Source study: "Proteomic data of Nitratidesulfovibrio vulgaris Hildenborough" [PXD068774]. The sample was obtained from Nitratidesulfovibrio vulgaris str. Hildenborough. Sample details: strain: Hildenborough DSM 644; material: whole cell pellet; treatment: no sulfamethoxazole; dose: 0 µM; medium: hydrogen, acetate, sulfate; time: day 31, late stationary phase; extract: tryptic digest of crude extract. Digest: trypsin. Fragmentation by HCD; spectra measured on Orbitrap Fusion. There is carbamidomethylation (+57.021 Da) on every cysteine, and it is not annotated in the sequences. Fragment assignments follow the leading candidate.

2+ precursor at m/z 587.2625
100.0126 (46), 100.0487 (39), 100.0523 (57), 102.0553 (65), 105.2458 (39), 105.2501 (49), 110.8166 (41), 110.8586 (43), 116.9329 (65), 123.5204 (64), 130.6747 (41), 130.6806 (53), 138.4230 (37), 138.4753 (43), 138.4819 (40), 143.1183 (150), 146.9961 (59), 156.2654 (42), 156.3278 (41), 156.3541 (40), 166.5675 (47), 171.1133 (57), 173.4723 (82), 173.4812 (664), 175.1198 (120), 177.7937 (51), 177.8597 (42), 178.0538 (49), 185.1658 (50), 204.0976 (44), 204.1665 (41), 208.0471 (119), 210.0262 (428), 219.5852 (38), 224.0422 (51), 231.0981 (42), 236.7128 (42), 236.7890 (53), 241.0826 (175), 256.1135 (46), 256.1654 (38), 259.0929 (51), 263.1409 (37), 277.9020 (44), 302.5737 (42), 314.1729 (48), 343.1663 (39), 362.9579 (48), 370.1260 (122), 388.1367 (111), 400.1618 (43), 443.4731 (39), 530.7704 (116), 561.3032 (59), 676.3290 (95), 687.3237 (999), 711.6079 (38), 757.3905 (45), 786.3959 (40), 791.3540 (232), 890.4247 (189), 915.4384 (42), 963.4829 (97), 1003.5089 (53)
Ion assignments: 175.1198 = y1 | 687.3237 = y6 | 786.3959 = y7 | 915.4384 = y8 | 259.0929 = b2 | 388.1367 = b3 | 241.0826 = b2-H2O | 370.1260 = b3-H2O | 102.0553 = a1 | 231.0981 = a2
Likeliest peptide: EEEVPGGWDR
Reliability: 90%
Chemical formula: C50H72N14O19
Calculated mass: 1172.5098 Da
Matched intensity: 30%
Bond coverage: 4 of 9
Protein: Sulfite reductase, dissimilatory-type subunit alpha (dsvA, P45574)
Location: 417-426
Precursor neutral mass: 1172.510 Da
Residues whose order the peaks leave open: P5-D9
Another precursor seems to contribute: AVIVDDGITDR (2+), giving 171.1133 = b2 | 561.3032 = y5 | 676.3290 = y6 | 791.3540 = y7 | 890.4247 = y8 | 1003.5089 = y9